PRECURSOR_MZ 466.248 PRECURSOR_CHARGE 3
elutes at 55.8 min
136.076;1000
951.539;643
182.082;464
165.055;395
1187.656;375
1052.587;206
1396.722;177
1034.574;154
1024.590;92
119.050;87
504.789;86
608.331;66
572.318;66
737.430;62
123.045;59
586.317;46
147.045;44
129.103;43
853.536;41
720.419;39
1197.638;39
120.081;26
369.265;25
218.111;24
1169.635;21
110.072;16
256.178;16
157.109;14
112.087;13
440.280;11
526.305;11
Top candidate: RVLPRDVDTYY [99%]
PTMs: none; Elemental formula: C63H97N17O19; Matched intensity: 69%; Bonds covered: 6 of 10; Protein: DNA repair protein complementing XP-C cells (XPC, Q01831); Protein positions: 243-253; Species: Homo sapiens; Precursor neutral mass: 1395.722 Da
Ion assignments:
112.087 R-NH3 immonium
136.076 Y immonium
182.082 y1
256.178 b2
369.265 b3
608.331 b10(2+)
720.419 b6-NH3
737.430 b6
951.539 b8
1024.590 a9
1034.574 b9-H2O
1052.587 b9
1197.638 b10-H2O
1396.722 p

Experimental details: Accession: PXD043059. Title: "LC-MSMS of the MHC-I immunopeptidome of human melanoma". The sample under study is from Homo sapiens. Experimental condition: extract: MHC class I immunoprecipitated peptides. These peptides were analyzed without prior protease digestion. Acquisition instrument: orbitrap.